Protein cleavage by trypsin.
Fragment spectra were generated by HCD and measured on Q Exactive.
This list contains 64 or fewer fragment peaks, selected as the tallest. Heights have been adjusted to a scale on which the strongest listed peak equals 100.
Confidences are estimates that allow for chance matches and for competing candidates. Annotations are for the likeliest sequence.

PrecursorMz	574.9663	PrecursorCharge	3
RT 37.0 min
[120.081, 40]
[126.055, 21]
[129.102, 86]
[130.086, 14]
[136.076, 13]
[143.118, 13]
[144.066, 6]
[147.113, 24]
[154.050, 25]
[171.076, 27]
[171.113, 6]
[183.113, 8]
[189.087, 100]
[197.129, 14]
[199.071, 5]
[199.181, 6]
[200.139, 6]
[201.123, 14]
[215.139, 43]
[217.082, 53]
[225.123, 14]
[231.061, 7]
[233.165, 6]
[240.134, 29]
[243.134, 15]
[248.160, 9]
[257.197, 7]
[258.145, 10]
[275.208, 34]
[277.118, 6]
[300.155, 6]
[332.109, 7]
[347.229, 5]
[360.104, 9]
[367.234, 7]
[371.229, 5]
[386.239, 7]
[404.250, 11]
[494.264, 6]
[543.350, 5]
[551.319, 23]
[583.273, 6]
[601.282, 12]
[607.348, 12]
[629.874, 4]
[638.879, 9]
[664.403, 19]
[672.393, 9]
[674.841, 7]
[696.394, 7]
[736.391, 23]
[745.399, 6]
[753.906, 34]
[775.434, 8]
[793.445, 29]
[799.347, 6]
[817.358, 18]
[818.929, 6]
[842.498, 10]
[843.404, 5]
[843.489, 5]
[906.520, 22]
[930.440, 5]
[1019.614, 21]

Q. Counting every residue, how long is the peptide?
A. Number of residues: 14.

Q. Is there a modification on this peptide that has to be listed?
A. No reportable modification.

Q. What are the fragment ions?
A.
| m/z | ion |
|---|---|
| 147.11 | y1 |
| 275.21 | y2 |
| 404.25 | y3 |
| 551.32 | y4 |
| 664.40 | y5 |
| 793.45 | y6 |
| 1019.61 | y8 |
| 638.88 | y10++ |
| 696.39 | y11++ |
| 753.91 | y12++ |
| 217.08 | b2 |
| 332.11 | b3 |
| 817.36 | b7 |
| 930.44 | b8 |
| 129.10 | y1-H2O |
| 130.09 | y1-NH3 |
| 257.20 | y2-H2O |
| 386.24 | y3-H2O |
| 775.43 | y6-H2O |
| 629.87 | y10-H2O++ |
| 745.40 | y12-NH3++ |
| 199.07 | b2-H2O |
| 799.35 | b7-H2O |
| 189.09 | a2 |
| 215.14 | IE-CO internal |
| 225.12 | IE-H2O internal |
| 231.06 | DD internal |
| 240.13 | EK-H2O internal |
| 243.13 | IE internal |
| 258.15 | EK internal |
| 277.12 | FE internal |
| 360.10 | EDD internal |
| 371.23 | EKL internal |
| 120.08 | immonium F |

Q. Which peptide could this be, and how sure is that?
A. SEDDEKLIELFEKK
Confidence: almost certain